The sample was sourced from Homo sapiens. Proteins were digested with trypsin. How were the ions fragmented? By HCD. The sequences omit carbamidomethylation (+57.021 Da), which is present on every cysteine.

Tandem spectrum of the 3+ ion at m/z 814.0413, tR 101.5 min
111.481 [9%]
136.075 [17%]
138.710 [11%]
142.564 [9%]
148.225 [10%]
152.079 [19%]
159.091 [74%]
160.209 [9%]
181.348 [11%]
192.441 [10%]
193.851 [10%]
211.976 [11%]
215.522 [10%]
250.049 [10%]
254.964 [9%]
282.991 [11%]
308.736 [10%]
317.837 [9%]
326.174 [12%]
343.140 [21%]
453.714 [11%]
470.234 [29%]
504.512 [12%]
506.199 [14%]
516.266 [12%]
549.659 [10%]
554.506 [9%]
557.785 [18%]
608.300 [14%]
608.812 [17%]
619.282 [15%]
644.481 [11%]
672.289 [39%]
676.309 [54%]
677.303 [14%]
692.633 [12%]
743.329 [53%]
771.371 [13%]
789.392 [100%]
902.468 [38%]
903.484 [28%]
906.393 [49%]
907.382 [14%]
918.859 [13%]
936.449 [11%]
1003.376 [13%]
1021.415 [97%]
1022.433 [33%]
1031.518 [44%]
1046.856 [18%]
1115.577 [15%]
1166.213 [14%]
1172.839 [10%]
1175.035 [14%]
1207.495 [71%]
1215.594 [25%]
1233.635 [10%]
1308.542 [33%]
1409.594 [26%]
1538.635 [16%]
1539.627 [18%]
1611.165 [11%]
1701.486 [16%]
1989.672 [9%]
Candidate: [+42.0106]-HYYIGIIETTWDYASDHGEK, 0.99
Modified residues: acetylation on the N-terminus | Molecular formula: C112H154N26O36 | Explained intensity: 65% | Source protein: Ceruloplasmin (CP, P00450) | Residues: 23-42 | Taxon: Homo sapiens
Matched peaks:
- imm Y, 136.075
- a1, 152.079
- imm W, 159.091
- b2, 343.140
- y4, 470.234
- b3, 506.199
- b8 2+, 516.266
- b9-H2O 2+, 557.785
- b10-H2O 2+, 608.300
- b4, 619.282
- y6, 672.289
- b5, 676.309
- y7, 743.329
- b6-H2O, 771.371
- b6, 789.392
- b7, 902.468
- y8, 906.393
- y9, 1021.415
- b8, 1031.518
- y10, 1207.495
- b10-H2O, 1215.594
- y11, 1308.542
- y12, 1409.594
- y13, 1538.635
- y13 isotope, 1539.627